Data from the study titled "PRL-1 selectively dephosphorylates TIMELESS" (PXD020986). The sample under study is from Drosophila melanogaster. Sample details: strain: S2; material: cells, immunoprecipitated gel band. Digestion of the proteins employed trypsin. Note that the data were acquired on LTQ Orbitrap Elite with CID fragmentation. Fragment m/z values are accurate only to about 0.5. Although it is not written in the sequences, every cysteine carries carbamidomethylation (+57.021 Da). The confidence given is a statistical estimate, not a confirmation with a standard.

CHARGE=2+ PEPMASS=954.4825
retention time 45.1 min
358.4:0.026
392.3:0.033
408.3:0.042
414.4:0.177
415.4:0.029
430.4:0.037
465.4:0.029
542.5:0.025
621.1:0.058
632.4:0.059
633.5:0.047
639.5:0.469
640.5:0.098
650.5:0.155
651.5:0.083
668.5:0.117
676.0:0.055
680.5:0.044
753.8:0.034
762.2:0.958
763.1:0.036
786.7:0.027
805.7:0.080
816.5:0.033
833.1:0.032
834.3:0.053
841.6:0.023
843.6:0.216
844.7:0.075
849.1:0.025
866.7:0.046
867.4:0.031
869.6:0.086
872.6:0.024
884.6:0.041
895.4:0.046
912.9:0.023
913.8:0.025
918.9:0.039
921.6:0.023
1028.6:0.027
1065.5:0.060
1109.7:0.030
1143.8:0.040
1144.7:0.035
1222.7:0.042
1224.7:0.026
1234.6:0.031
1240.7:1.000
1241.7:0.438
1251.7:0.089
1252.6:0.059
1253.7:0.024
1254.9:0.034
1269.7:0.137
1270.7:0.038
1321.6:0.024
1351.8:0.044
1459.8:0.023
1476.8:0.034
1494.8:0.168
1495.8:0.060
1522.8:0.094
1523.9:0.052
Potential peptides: {"GLAGSPGQPGQDGFPGAPGLK": 0.50, "GIAGSPGQPGQDGFPGAPGLK": 0.50}
The I/L forms fit the peaks equally well.
Neutral mass: 1906.950 Da
Annotated peaks, assuming the first: 414.4 y4; 542.5 y6; 639.5 y7; 786.7 y8; 843.6 y9; 1143.8 y12; 1240.7 y13; 621.1 y13(2+); 1522.8 y16; 762.2 y16(2+); 805.7 y17(2+); 869.6 y19(2+); 668.5 b8; 1065.5 b12; 1269.7 b14; 1494.8 b17; 1222.7 y13-H2O; 1351.8 y14-NH3; 465.4 b6-H2O; 650.5 b8-H2O; 1251.7 b14-H2O; 1476.8 b17-H2O; 358.4 a5; 415.4 y4 M+1; 640.5 y7 M+1; 651.5 b8-H2O M+1; 844.7 y9 M+1; 1144.7 y12 M+1; 1241.7 y13 M+1; 1270.7 b14 M+1; 1495.8 b17 M+1; 1523.9 y16 M+1